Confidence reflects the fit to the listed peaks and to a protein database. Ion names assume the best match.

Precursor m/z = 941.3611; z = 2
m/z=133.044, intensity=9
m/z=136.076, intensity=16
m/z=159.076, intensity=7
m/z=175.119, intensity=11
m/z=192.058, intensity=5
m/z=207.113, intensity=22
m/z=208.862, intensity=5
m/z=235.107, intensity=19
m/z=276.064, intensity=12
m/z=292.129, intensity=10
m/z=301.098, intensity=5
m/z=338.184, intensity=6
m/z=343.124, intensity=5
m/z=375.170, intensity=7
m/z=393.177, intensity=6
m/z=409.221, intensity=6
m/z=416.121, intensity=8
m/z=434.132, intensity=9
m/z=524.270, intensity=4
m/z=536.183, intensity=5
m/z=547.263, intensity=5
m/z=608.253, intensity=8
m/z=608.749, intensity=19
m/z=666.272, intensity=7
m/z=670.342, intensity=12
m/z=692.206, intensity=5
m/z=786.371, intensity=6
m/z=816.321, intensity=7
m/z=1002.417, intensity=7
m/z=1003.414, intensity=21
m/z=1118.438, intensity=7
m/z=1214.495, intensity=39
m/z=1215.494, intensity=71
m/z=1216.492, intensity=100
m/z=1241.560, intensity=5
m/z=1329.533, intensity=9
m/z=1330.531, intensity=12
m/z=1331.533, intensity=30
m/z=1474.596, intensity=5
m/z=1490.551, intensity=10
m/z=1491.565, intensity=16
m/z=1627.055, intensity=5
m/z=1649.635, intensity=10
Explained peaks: 1214.495 y10; 207.113 a2; 235.107 b2; 136.076 imm(Y); 1330.531 y11 13C; 670.342 y5; 175.119 y1; 292.129 b3; 133.044 imm(C(cam)); 434.132 internal GTC[Carbamidomethyl]D; 1329.533 y11; 1002.417 y8; 375.170 b4-H2O; 393.177 b4; 409.221 y3; 338.184 y2
Putative IDs:
1. YAGTC[Carbamidomethyl]DPDGC[Carbamidomethyl]DFNAYR (prob. 99%)
Molecular formula: C78H108N22O29S2; Monoisotopic mass: 1880.7094 Da; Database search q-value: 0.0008; Order not fixed by the main ion series: Y1-A2, P7-D8, G9-D11, F12-N13

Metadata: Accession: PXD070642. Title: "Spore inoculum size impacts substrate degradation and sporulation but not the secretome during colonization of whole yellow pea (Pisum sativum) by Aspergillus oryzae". Organisms in this study: Lathyrus oleraceus and Aspergillus oryzae RIB40. Sample details: material: aqueous extract of colonized pea; time: 7 days; medium: whole yellow pea (solid-state fermentation). The proteins underwent trypsin digestion. Instrument | Orbitrap Exploris 480.